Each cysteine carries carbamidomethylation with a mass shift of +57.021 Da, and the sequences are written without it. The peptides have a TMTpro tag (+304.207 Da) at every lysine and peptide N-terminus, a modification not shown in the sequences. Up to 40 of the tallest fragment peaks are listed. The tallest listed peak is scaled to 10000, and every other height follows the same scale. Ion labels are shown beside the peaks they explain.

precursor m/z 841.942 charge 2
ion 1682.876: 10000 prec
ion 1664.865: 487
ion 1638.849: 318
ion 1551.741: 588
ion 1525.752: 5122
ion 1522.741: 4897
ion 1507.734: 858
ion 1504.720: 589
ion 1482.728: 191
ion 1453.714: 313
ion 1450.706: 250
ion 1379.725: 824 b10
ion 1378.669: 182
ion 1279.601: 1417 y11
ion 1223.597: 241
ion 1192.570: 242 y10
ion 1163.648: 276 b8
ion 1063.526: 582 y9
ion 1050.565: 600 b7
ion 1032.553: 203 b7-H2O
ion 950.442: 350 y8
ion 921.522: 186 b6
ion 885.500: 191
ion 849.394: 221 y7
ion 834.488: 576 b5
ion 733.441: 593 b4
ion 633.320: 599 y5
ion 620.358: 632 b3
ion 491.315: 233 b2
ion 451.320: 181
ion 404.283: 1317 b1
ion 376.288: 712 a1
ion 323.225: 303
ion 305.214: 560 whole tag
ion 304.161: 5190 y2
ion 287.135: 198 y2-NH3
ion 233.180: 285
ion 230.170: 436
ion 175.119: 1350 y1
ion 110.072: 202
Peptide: VSELTSELTDER - 99%
Formula: C64[13C]7H120N16[15N]2O28; Monoisotopic mass: 1681.8695 Da; Explained intensity: 63%; Bonds covered: 10 of 11; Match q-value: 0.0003; Protein match: Unconventional myosin-XVIIIa isoform X1 (MYO18A, A0A9F5J1H4); Position in protein: 1303-1314; Precursor neutral mass: 1681.869 Da

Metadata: The sample analysed here came from Python bivittatus. Recorded for this sample: material: heart ventricle tissue; mixed: pooled feeding timepoints (TMT multiplex). Proteins were cut into peptides with trypsin. Acquisition was done on Q Exactive HF-X. Processing: isotope clusters collapsed and converted to charge 1; other peaks left as measured.